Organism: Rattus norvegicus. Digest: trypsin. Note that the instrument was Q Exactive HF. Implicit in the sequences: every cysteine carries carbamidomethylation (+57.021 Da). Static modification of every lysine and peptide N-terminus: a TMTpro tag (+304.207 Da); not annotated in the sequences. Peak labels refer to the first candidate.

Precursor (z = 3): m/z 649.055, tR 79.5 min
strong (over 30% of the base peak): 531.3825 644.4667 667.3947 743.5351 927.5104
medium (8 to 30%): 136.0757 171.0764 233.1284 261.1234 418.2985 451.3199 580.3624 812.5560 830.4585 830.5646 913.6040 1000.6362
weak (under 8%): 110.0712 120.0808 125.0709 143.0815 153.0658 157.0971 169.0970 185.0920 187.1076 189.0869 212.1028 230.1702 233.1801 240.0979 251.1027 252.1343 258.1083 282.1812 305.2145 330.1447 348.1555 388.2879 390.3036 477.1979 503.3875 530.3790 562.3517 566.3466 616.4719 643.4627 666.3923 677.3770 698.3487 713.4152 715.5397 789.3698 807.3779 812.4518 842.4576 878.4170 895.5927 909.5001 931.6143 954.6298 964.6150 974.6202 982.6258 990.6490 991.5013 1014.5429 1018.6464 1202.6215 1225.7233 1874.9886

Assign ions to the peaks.
451.3199 (y1 +K), 580.3624 (y2 +E), 667.3947 (y3 +S), 830.4585 (y4 +Y), 927.5104 (y5 +P), 1014.5429 (y6 +S), 1202.6215 (y8 +ST), 418.2985 (b1 +L), 531.3825 (b2 +L), 644.4667 (b3 +I), 743.5351 (b4 +V), 830.5646 (b5 +S), 931.6143 (b6 +T), 1018.6464 (b7 +S), 562.3517 (y2-H2O), 812.4518 (y4-H2O), 909.5001 (y5-H2O), 812.5560 (b5-H2O), 913.6040 (b6-H2O), 1000.6362 (b7-H2O), 390.3036 (a1), 503.3875 (a2), 616.4719 (a3), 715.5397 (a4), 990.6490 (a7), 157.0971 (internal SP-CO), 169.0970 (internal VS-H2O), 171.0764 (internal ST-H2O), 185.0920 (internal SP), 187.1076 (internal VS), 189.0869 (internal ST), 233.1284 (internal PY-CO), 251.1027 (internal YS), 261.1234 (internal PY), 330.1447 (internal SPY-H2O), 348.1555 (internal SPY), 477.1979 (internal PYSE), 136.0757 (Imm-Y), 305.2145 (intact tag)

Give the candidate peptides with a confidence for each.
LLIVSTSPYSEK
Match confidence: high, 99%

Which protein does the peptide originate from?
RuvB-like helicase (Ruvbl2, A0A8I6AAZ0), residues 351 to 362.

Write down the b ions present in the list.
b1, b2, b3, b4, b5, b6 and b7.